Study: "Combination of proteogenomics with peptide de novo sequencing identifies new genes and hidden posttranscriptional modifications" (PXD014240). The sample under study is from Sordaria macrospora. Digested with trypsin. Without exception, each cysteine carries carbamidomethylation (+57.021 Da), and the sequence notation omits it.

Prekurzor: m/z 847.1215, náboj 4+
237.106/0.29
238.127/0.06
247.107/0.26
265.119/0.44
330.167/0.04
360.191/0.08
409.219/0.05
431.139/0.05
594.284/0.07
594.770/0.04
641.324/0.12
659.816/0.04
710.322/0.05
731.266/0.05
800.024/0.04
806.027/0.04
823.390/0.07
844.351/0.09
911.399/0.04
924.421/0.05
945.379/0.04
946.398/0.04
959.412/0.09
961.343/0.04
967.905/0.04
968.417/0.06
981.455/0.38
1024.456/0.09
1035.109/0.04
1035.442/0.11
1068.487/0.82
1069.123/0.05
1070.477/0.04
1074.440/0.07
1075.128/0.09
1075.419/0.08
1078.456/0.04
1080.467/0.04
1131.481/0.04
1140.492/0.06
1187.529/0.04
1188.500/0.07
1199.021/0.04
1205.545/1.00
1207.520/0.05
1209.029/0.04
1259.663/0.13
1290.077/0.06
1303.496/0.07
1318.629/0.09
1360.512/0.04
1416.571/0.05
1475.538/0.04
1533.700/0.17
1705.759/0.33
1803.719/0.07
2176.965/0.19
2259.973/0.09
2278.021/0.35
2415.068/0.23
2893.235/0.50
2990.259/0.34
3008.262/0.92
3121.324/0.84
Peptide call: YTIDGEEYHTELNDGDNTLHSGTNNWSFR, 99%
Formula: C145H205N41O54; Calculated mass: 3384.4556 Da; Explained intensity: 78%; From protein: Aldose 1-epimerase (SMACR_05694, A0A8S8ZW59); Position in protein: 101-129; Protein's organism: Sordaria macrospora; Order taken from the database: Y1-T2, G5-Y8, L12-D14, G15-D16, N17-T18, N24-W26, S27-R29
Identified fragments:
237.106/0.29 = none
238.127/0.06 = none
247.107/0.26 = b2-H2O
265.119/0.44 = b2
330.167/0.04 = int. TID
360.191/0.08 = b3-H2O
409.219/0.05 = y3
431.139/0.05 = int. DGEE
594.284/0.07 = none
594.770/0.04 = y10-NH3^2+
641.324/0.12 = none
659.816/0.04 = y11^2+
710.322/0.05 = none
731.266/0.05 = none
800.024/0.04 = none
806.027/0.04 = none
823.390/0.07 = y6
844.351/0.09 = none
911.399/0.04 = none
924.421/0.05 = y7
945.379/0.04 = none
946.398/0.04 = none
959.412/0.09 = y17-NH3^2+
961.343/0.04 = none
967.905/0.04 = none
968.417/0.06 = none
981.455/0.38 = y8
1024.456/0.09 = y18^2+
1035.109/0.04 = none
1035.442/0.11 = none
1068.487/0.82 = y9
1069.123/0.05 = none
1070.477/0.04 = none
1074.440/0.07 = none
1075.128/0.09 = none
1075.419/0.08 = none
1078.456/0.04 = none
1080.467/0.04 = y19-NH3^2+
1131.481/0.04 = none
1140.492/0.06 = none
1187.529/0.04 = y10-H2O
1188.500/0.07 = y10-NH3
1199.021/0.04 = y21-H2O^2+
1205.545/1.00 = y10
1207.520/0.05 = none
1209.029/0.04 = none
1259.663/0.13 = none
1290.077/0.06 = none
1303.496/0.07 = none
1318.629/0.09 = y11
1360.512/0.04 = none
1416.571/0.05 = none
1475.538/0.04 = none
1533.700/0.17 = y13
1705.759/0.33 = y15
1803.719/0.07 = none
2176.965/0.19 = y19
2259.973/0.09 = y20-H2O
2278.021/0.35 = y20
2415.068/0.23 = y21
2893.235/0.50 = y25
2990.259/0.34 = y26-H2O
3008.262/0.92 = y26
3121.324/0.84 = y27